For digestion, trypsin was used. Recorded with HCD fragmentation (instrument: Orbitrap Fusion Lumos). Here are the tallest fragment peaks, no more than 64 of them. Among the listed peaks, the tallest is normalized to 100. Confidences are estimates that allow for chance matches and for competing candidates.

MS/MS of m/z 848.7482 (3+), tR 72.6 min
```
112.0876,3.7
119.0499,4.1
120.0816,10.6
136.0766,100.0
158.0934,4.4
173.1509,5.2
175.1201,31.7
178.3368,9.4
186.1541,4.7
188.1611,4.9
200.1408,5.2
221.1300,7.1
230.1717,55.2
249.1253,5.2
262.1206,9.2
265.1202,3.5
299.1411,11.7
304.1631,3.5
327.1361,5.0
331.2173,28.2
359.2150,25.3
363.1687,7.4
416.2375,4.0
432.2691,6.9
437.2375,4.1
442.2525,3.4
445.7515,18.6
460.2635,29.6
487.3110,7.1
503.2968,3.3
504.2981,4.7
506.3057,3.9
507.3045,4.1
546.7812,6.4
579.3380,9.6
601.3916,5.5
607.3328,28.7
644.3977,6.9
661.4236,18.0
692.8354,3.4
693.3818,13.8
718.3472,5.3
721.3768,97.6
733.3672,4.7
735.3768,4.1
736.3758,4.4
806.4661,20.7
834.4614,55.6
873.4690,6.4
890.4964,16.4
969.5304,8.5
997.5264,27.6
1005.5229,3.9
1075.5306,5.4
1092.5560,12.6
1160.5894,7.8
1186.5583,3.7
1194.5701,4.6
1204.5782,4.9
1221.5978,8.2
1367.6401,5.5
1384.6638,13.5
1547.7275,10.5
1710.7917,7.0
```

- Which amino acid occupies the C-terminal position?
  It is arginine (R).

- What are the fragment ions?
  y1 +R at 175.1201, y2 +E at 304.1631, y3 +K[+229.1629] at 661.4236, y3(2+) at 331.2173, y5 +ND at 890.4964, y5(2+) at 445.7515, y6 +D at 1005.5229, y7 +S at 1092.5560, y7(2+) at 546.7812, y8 +E at 1221.5978, y9 +Y at 1384.6638, y9(2+) at 692.8354, y10 +Y at 1547.7275, y11 +Y at 1710.7917, b1 +[+229.1629]-E at 359.2150, b2 +T at 460.2635, b3 +F at 607.3328, b4 +N at 721.3768, b5 +L at 834.4614, b6 +Y at 997.5264, b7 +Y at 1160.5894, y1-NH3 at 158.0934, y3-NH3 at 644.3977, y5-NH3 at 873.4690, y5-NH3(2+) at 437.2375, y7-NH3 at 1075.5306, y8-NH3 at 1204.5782, y9-NH3 at 1367.6401, b2-H2O at 442.2525, a2 at 432.2691, a3 at 579.3380, a4 at 693.3818, a5 at 806.4661, a6 at 969.5304, internal TF-CO at 221.1300, internal TF at 249.1253, internal FN at 262.1206, internal YY-CO at 299.1411, internal YY at 327.1361, internal TFN at 363.1687, internal K[+229.1629]E at 487.3110, Imm-R-NH3 at 112.0876, Imm-F at 120.0816, Imm-Y at 136.0766, intact tag at 230.1717

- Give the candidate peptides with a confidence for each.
  [+229.1629]-ETFNLYYYESDNDK[+229.1629]ER [99%]

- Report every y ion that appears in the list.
  y1, y2, y3, y5, y6, y7, y8, y9, y10 and y11.

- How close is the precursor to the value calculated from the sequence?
  We calculate m/z 848.7480, so the error is +0.2 ppm.

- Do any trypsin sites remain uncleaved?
  The chain stayed uncut after K14, which makes 1.

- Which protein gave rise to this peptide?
  Ephrin type-A receptor 4 (EPHA4, P54764, Homo sapiens), residues 120 to 135; it is shared, with other genes numbering 1.